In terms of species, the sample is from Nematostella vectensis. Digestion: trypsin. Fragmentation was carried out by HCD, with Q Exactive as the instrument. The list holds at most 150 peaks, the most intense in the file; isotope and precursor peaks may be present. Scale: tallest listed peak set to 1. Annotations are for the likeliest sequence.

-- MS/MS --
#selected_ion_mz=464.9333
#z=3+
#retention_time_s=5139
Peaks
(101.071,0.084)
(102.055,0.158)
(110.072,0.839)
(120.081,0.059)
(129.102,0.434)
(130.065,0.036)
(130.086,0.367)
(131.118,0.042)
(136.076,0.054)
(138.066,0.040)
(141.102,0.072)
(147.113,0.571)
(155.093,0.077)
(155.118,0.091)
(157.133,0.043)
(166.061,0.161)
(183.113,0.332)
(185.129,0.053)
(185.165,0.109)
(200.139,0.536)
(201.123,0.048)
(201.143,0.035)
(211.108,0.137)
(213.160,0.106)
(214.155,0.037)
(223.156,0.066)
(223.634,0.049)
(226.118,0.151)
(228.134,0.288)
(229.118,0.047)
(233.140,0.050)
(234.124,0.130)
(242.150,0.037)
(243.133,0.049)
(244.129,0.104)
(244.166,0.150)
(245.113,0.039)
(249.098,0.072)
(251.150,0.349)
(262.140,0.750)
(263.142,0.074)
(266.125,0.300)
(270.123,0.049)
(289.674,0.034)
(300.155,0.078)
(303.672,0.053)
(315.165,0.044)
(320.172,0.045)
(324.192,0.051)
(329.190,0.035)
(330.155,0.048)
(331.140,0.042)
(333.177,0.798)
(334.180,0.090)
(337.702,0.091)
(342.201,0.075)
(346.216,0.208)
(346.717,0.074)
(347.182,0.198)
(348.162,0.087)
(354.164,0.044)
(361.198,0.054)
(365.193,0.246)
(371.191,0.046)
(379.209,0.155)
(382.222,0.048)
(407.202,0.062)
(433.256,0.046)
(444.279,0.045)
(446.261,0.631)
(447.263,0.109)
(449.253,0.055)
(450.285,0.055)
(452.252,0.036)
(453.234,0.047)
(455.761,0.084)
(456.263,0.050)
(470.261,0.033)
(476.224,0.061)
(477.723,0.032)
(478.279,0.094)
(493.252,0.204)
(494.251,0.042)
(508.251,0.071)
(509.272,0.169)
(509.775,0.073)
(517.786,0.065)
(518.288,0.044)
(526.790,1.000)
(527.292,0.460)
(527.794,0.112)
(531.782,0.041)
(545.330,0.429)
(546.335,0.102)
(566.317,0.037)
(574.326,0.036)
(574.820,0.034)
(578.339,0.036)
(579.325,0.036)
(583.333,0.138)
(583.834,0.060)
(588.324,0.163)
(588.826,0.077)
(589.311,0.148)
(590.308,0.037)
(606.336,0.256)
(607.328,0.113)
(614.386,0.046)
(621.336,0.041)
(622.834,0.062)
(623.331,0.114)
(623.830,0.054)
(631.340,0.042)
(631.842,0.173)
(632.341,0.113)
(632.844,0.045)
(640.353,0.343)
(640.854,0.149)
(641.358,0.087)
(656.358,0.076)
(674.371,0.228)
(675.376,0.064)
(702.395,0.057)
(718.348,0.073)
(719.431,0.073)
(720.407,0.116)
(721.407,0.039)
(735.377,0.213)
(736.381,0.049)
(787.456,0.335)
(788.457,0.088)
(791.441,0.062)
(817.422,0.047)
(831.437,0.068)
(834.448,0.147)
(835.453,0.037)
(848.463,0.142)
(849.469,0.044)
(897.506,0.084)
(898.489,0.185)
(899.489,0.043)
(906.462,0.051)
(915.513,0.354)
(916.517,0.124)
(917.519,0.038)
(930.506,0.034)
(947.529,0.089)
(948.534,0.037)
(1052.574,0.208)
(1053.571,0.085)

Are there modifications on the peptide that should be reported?
No, there is none to report.

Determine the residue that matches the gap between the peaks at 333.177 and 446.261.
The match is leucine or isoleucine (L/I): gap 113.084, residue mass 113.084.

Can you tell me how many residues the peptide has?
A total of 12 residues.

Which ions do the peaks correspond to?
y1 (147.11) | y2 (262.14) | y3 (333.18) | y4 (446.26) | y4 2+ (223.63) | y5 (545.33) | y6 (674.37) | y7 (787.46) | y8 (915.51) | y9 (1052.57) | y9 2+ (526.79) | y10 2+ (583.33) | y11 2+ (640.35) | b2 (228.13) | b4 (478.28) | b5 (606.34) | b5 2+ (303.67) | b7 (848.46) | b8 (947.53) | y1-H2O (129.10) | y1-NH3 (130.09) | y2-H2O (244.13) | y2-NH3 (245.11) | y3-H2O (315.17) | y6-H2O (656.36) | y8-H2O (897.51) | y8-NH3 (898.49) | y8-H2O 2+ (449.25) | y9-H2O 2+ (517.79) | y10-H2O 2+ (574.33) | y10-NH3 2+ (574.82) | y11-NH3 2+ (631.84) | b2-NH3 (211.11) | b3-NH3 (324.19) | b5-H2O (588.32) | b5-NH3 (589.31) | b6-NH3 (702.40) | b7-NH3 (831.44) | b8-NH3 (930.51) | a2 (200.14) | a4 (450.29) | a5 (578.34) | internal LA-CO (157.13) | internal LA (185.13) | internal VL-CO (185.17) | internal EV-CO (201.12) | internal VL (213.16) | internal QL-CO (214.16) | internal IH-CO (223.16) | internal EV (229.12) | internal QL (242.15) | internal LE (243.13) | internal IH (251.15) | internal HQ (266.13) | internal LAD (300.16) | internal LEV (342.20) | internal NIH (365.19) | internal QLE (371.19) | internal IHQ (379.21) | internal QLEV (470.26) | internal NIHQ (493.25) | internal HQLE (508.25) | Imm-Q (101.07) | Imm-E (102.06) | Imm-H (110.07) | a2 isotope (201.14) | y2 isotope (263.14) | y3 isotope (334.18) | y4 isotope (447.26) | internal NIHQ isotope (494.25) | y9-H2O 2+ isotope (518.29) | y9 2+ isotope (527.29) | y9 2+ 2nd isotope (527.79) | y5 isotope (546.34) | y10 2+ isotope (583.83) | y11-NH3 2+ isotope (632.34) | y11-NH3 2+ 2nd isotope (632.84) | y11 2+ isotope (640.85) | y11 2+ 2nd isotope (641.36) | y6 isotope (675.38) | y7 isotope (788.46) | b7 isotope (849.47) | y8-NH3 isotope (899.49) | y8 isotope (916.52) | y8 2nd isotope (917.52) | b8 isotope (948.53) | y9 isotope (1053.57)

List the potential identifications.
INIHQLEVLADK 99%

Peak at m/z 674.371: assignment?
You are looking at y6 at m/z 674.371, which corresponds to the last 6 residues (EVLADK), charge 1+.

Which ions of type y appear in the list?
y1, y2, y3, y4, y5, y6, y7, y8, y9, y10 and y11.